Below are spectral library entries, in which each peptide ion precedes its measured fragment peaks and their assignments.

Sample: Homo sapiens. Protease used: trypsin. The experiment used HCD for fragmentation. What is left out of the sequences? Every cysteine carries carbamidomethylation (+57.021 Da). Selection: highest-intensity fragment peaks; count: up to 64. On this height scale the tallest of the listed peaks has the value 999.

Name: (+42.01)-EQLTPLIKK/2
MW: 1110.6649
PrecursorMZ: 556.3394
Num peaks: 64
126.055 112
129.102 331 y1-H2O
130.086 84 y1-NH3
136.075 103
144.065 287 a1
147.112 161 y1
153.065 132
171.076 339
183.150 46 internal-PL-CO
189.086 170
211.144 146 internal-PL
215.139 64 internal-LT
236.102 161
237.085 50
240.097 78
241.080 72
242.185 50 internal-IK
258.108 135
264.097 279
272.124 121 a2
275.207 294 y2
282.108 440 b2-H2O
299.207 59
300.118 512 b2
312.190 83 internal-LTP
324.227 111 internal-PLI
349.187 63
350.167 46
353.181 55
371.192 37
377.181 79
388.292 140 y3
395.191 117 b3-H2O
413.199 79 b3
425.275 115 internal-LTPL
452.321 118 internal-PLIK
454.225 67
461.806 101 y8-H2O^2+
462.299 144 y8-NH3^2+
478.230 117
483.307 45
496.240 82 b4-H2O
501.371 40 y4
514.248 114 b4
528.067 49
529.322 74
529.815 208
538.325 353
547.333 250 parent-H2O^2+
598.427 985 y5
613.324 275
622.428 221
640.437 53
681.467 70 y6-H2O
691.370 111
699.474 913 y6
723.468 67
741.494 48
794.547 61 y7-H2O
812.557 999 y7
836.565 39
895.446 100
923.585 88 y8-NH3
940.610 90 y8
Conf.: secure

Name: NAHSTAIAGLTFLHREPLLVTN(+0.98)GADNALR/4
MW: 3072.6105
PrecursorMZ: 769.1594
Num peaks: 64
215.138 120 internal-LT
217.082 109 internal-TN(+0.98)
225.122 248
229.118 98
242.150 260 internal-IAG
243.132 216
244.093 109 internal-N(+0.98)GA
244.165 90
288.203 78 y2
305.134 121 b3-H2O
313.188 82 internal-AIAG
323.146 157 b3
331.125 121
341.218 390
356.219 230
364.161 86
466.725 100 y9^2+
467.228 141
473.285 184 y4
566.292 88
582.259 130 b6
588.313 145 y5
633.323 82
659.344 101 y6
695.345 161 b7
716.368 473 y7
748.350 93
766.383 101 b8
772.362 91
773.375 82
823.413 154 b9
831.393 616 y8
856.453 118
857.445 111
860.442 88 b16^2+
877.394 167
878.382 115
880.430 85
888.409 80
889.455 91
904.433 101
916.005 94
932.444 999 y9
936.477 87 b10
954.456 89
954.953 166
965.509 101 b18^2+
981.499 118
999.494 97
1005.457 176
1011.534 108
1019.529 101 b11-H2O
1022.543 83
1031.512 255 y10
1100.526 85
1119.541 78
1144.585 82 y11
1170.532 98
1186.616 125
1187.581 106
1421.777 97
1422.771 107
1544.709 84
1545.720 99
Conf.: secure

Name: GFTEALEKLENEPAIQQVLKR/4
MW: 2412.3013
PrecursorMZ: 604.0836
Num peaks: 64
120.081 815 immonium F
129.102 297
133.086 80
136.076 198
157.134 80
169.097 76 internal-PA
175.119 241 y1
177.102 999 a2
203.102 238 internal-TE-CO
205.098 387 b2
213.088 68 internal-TE-H2O
215.139 140
231.097 194 internal-TE
240.134 69
256.003 87
273.030 170
274.013 67
284.009 467
288.134 87 b3-H2O
302.134 150 internal-TEA
306.145 185 b3
315.040 76
384.717 67
386.246 73 y6^2+
416.298 159 y3
442.786 81 y7^2+
455.967 164
465.962 73
471.987 82
496.995 379
507.972 76
509.993 293
515.364 230 y4
522.975 81
526.832 939 y9^2+
555.996 81 y14^3+
582.849 63
585.571 70
593.672 76
599.008 126 y15^3+
599.580 477 parent-H2O^4+
599.828 295 parent-NH3^4+
636.701 161 y16^3+
643.430 360 y5
648.375 214 y11^2+
660.383 452 y17^3+
672.324 64 b12-H2O^2+
697.731 141
703.393 205 y18^3+
704.378 83 y12-NH3^2+
712.897 138 y12^2+
737.080 407 y19^3+
756.374 83 b14-H2O^2+
768.425 190
769.438 262 y13^2+
771.484 459 y6
833.488 75 y14^2+
833.980 178
884.564 183 y7
898.007 131 y15^2+
898.506 190 y15^2+ isotope
973.485 69
1024.535 67
1052.662 347 y9
Conf.: secure